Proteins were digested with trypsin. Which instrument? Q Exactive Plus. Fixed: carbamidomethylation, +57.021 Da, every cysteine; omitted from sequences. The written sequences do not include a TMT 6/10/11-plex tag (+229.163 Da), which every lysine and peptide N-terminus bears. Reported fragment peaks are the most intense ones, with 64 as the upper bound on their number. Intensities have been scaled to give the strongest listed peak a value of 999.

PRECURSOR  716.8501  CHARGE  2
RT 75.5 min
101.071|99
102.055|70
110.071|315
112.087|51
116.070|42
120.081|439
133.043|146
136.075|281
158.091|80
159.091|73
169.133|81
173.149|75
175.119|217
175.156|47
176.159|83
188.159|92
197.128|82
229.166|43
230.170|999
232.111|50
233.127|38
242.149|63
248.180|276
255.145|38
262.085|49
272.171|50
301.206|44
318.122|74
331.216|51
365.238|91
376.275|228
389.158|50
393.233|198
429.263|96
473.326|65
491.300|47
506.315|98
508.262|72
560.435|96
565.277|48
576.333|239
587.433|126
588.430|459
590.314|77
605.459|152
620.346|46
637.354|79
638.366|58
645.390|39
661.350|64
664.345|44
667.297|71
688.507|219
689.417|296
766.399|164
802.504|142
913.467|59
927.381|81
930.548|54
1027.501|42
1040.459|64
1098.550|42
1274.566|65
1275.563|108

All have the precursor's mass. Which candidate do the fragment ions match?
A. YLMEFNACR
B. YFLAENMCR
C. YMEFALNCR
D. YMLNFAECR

(A)

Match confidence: 99%
Assignments:
- y1, 175.12
- y5, 667.30
- y7, 927.38
- y8, 1040.46
- b1, 393.23
- b2, 506.32
- b3, 637.35
- b4, 766.40
- b5, 913.47
- b6, 1027.50
- b7, 1098.55
- y1-NH3, 158.09
- y2-NH3, 318.12
- y3-NH3, 389.16
- a1, 365.24
- Imm-E, 102.06
- Imm-R-NH3, 112.09
- Imm-F, 120.08
- Imm-C(cam), 133.04
- Imm-Y, 136.08
- whole tag, 230.17